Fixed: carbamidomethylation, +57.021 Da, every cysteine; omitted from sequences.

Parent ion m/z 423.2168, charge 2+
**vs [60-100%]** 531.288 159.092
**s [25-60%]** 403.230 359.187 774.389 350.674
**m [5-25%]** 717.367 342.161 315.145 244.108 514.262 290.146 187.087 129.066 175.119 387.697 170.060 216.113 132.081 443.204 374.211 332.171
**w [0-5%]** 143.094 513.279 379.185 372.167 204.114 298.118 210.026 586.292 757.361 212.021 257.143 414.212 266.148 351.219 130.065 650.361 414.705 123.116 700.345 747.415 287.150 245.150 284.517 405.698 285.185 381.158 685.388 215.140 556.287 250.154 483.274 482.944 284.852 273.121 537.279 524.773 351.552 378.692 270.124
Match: AGWQLDR
Match confidence: 99%
PTMs: none; Molecular formula: C37H56N12O11; Calculated mass: 844.4192 Da; Explained intensity: 83%; Bond coverage: 6 of 6; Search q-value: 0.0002; Source protein: Pre-mRNA-splicing factor cwf24 (cwf24, Q9P6R8); Neutral mass: 844.419 Da; Order not fixed by the main ion series: none
Labelled peaks:
175.119 → y1+
290.146 → y2+
403.230 → y3+
531.288 → y4+
266.148 → y4++
717.367 → y5+
359.187 → y5++
774.389 → y6+
387.697 → y6++
129.066 → b2+
315.145 → b3+
443.204 → b4+
556.287 → b5+
273.121 → y2-NH3+
513.279 → y4-H2O+
514.262 → y4-NH3+
257.143 → y4-H2O++
700.345 → y5-NH3+
350.674 → y5-NH3++
757.361 → y6-NH3+
378.692 → y6-H2O++
379.185 → y6-NH3++
287.150 → a3+
414.212 → p-H2O++
414.705 → p-NH3++
216.113 → internal-GW-CO
244.108 → internal-GW
372.167 → internal-GWQ
159.092 → W immonium

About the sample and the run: The sample was obtained from Schizosaccharomyces pombe. Proteolysis: trypsin. Fragmentation: HCD; instrument: LTQ Orbitrap Elite.